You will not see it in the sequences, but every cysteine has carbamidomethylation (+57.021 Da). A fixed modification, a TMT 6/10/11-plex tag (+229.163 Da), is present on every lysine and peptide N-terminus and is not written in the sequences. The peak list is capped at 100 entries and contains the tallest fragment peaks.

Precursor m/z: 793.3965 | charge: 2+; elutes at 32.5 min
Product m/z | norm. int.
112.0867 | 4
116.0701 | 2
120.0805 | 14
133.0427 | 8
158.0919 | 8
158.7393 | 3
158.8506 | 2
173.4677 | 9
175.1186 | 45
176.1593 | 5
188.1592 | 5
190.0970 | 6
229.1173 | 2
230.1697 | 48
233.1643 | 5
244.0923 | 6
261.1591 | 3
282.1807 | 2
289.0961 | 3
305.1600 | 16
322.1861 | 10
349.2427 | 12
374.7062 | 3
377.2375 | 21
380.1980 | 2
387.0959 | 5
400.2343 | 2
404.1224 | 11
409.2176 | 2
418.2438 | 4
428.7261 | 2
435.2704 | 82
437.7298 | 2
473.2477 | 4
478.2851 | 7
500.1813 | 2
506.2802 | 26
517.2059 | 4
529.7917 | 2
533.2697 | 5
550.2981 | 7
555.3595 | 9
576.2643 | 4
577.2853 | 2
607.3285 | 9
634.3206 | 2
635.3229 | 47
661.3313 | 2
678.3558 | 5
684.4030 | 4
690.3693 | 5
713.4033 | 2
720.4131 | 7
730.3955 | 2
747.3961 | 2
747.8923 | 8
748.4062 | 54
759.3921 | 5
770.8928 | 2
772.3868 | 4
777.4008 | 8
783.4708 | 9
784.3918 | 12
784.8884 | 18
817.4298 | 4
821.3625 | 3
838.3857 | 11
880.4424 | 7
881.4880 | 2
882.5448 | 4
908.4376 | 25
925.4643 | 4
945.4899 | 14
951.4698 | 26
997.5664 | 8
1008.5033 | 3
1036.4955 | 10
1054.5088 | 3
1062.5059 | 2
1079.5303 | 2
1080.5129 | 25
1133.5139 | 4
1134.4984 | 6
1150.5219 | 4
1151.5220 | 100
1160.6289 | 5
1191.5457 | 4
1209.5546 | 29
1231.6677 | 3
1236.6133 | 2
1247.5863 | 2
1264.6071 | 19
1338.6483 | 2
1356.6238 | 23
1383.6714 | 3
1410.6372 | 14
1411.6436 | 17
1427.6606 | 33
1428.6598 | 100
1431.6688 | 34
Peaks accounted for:
175.1186,y1
322.1861,y2
435.2704,y3
550.2981,y4
678.3558,y5
838.3857,y6
951.4698,y7
1080.5129,y8
1209.5546,y9
377.2375,b1
506.2802,b2
635.3229,b3
748.4062,b4
908.4376,b5
1036.4955,b6
1151.5220,b7
1264.6071,b8
158.0919,y1-NH3
305.1600,y2-NH3
418.2438,y3-NH3
533.2697,y4-NH3
661.3313,y5-NH3
821.3625,y6-NH3
1062.5059,y8-H2O
1191.5457,y9-H2O
730.3955,b4-H2O
1133.5139,b7-H2O
1134.4984,b7-NH3
1247.5863,b8-NH3
349.2427,a1
478.2851,a2
607.3285,a3
720.4131,a4
880.4424,a5
1008.5033,a6
1236.6133,a8
784.3918,prec-H2O(2+)
784.8884,prec-NH3(2+)
229.1173,internal DL
233.1643,internal LF-CO
244.0923,internal QD
261.1591,internal LF
289.0961,internal CQ
404.1224,internal CQD
517.2059,internal LCQD
112.0867,Imm-R-NH3
120.0805,Imm-F
133.0427,Imm-C(cam)
230.1697,cleaved tag
Best match: FEELCQDLFR, probability 0.99
Modifications: only the fixed ones | Theoretical neutral mass: 1584.7809 Da | Error: -1.6 ppm | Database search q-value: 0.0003 | From protein: Heat shock protein 70-like protein (CTHT_0007430, G0RYP6) | Location: 300-309 | Organism: Chaetomium thermophilum

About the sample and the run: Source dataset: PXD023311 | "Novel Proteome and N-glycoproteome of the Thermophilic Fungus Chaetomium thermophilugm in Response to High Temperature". Material from Thermochaetoides thermophila was analysed. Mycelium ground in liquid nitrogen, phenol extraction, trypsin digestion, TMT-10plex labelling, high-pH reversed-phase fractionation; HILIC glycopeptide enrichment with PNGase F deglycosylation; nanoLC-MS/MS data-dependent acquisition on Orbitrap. Proteins were cut into peptides with trypsin. Acquisition: HCD on Q Exactive Plus.